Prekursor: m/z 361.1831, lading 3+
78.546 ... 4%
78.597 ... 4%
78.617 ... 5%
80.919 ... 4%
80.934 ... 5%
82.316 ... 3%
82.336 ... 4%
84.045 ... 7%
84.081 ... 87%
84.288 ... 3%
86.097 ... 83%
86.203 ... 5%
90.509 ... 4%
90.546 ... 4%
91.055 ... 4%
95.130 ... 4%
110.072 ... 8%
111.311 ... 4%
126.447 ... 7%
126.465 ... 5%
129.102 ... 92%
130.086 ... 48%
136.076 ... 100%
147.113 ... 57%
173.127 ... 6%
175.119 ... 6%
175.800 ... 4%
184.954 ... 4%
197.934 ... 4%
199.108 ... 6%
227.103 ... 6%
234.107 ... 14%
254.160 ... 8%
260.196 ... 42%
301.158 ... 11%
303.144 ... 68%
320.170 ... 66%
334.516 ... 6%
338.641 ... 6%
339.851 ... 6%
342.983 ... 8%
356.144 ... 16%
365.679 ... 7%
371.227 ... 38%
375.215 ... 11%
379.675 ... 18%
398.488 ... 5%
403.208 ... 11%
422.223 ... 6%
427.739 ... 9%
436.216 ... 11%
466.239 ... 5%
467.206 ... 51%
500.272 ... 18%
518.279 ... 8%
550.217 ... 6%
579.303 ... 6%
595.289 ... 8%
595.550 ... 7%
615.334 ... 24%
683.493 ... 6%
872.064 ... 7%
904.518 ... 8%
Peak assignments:
mz,ion
147.11,y1+ +K
260.20,y2+ +L
518.28,y4+ +EE
615.33,y5+ +P
320.17,b2+ +YR
467.21,b3+ +M(ox)
234.11,b3++
129.10,y1-H2O+
130.09,y1-NH3+
371.23,y3-H2O+
500.27,y4-H2O+
303.14,b2-NH3+
403.21,b3-CH4SO+
338.64,b5-NH3++
339.85,precursor-CH4SO+++
199.11,int(PE-CO)
227.10,int(PE)
356.14,int(PEE)
84.05,immonium E-H2O
84.08,immonium K-NH3
86.10,immonium L/I
136.08,immonium Y
Hits: {"YRM(ox)PEELK": "99%"}
PTMs: oxidation on M3; Molecular formula: C47H76N12O15S; Calculated monoisotopic mass: 1080.5274 Da; Error: +0.1 ppm; Backbone bonds with an ion: 5 of 7; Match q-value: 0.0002; Species: Sordaria macrospora; Residues the ladder does not order: Y1-R2

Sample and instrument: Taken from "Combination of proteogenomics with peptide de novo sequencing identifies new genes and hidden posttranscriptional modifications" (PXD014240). The sample was sourced from Sordaria macrospora. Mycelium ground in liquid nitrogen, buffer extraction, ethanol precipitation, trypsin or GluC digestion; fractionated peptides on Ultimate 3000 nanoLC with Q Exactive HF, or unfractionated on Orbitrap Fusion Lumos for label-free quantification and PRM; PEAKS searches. Conditions of this sample: strain: R19027 (wild type); genotype: wild type; genome: PRJNA391581; material: mycelium; time: 7 days; medium: BMM liquid medium; method: trypsin digestion, pH 8. Digestion of the proteins employed trypsin.